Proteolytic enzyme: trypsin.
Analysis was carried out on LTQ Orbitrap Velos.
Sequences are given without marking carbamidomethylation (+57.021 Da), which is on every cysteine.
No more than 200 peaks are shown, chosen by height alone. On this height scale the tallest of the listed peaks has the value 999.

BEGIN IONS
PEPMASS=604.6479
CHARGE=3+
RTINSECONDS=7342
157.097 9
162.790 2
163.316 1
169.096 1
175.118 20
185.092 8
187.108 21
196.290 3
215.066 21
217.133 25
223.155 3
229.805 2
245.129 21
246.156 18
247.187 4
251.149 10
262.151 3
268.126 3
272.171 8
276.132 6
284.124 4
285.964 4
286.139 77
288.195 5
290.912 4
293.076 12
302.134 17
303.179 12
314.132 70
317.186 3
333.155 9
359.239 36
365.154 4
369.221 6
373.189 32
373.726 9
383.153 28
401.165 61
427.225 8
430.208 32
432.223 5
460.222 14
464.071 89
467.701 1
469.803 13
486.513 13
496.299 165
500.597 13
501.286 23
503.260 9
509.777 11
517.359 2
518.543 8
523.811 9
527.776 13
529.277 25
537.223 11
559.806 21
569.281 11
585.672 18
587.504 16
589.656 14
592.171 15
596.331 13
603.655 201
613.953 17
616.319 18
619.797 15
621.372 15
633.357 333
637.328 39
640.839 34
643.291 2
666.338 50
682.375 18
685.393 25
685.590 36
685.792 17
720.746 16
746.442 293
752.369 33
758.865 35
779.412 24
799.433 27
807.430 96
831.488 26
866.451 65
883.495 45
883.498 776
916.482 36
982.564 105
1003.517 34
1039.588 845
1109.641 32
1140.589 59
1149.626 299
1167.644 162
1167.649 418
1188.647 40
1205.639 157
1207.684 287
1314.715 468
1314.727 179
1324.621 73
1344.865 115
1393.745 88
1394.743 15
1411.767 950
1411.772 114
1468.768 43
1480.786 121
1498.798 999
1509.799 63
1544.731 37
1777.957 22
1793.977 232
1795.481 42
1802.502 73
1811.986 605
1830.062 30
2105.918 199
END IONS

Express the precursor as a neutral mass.
M = (m/z − 1.00728) × 3 = 1810.922 Da.

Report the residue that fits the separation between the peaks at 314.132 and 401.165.
The step is 87.033; serine (S) has residue mass 87.032 and matches it.

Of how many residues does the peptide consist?
Residue count: 16.

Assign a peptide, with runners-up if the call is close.
(ac)-GDVSPFQGVHLHHIAR (prob. 0.99)

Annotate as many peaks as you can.
157.097 [int. GV], 169.096 [int. VS-H2O], 175.118 [y_1], 185.092 [int. SP], 187.108 [int. VS], 215.066 [b_2], 217.133 [int. PF-CO], 223.155 [int. HL-CO], 245.129 [int. PF], 246.156 [y_2], 251.149 [int. HL], 276.132 [int. FQ], 284.124 [int. DVS-H2O], 286.139 [a_3], 302.134 [int. DVS], 314.132 [b_3], 317.186 [y_5++], 333.155 [int. FQG], 359.239 [y_3], 373.189 [int. PFQ], 373.726 [y_6++], 383.153 [b_4-H2O], 401.165 [b_4], 430.208 [int. PFQG], 432.223 [int. FQGV], 496.299 [y_4], 529.277 [int. PFQGV], 633.357 [y_5], 666.338 [int. PFQGVH], 746.442 [y_6], 799.433 [y_14++], 883.498 [y_7], 982.564 [y_8], 1039.588 [y_9], 1167.649 [y_10], 1314.715 [y_11], 1411.772 [y_12], 1480.786 [y_13-H2O], 1498.798 [y_13]

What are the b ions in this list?
b2, b3 and b4.

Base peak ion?
Assignment for m/z 1498.798: y_13, i.e. the last 13 residues (SPFQGVHLHHIAR), charge 1+.

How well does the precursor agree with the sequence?
The theoretical m/z is 604.6482, which gives an error of -0.5 ppm.

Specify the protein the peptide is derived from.
VOC domain-containing protein (LOC112287474, A0A2K1JZV6), residues 12 to 27.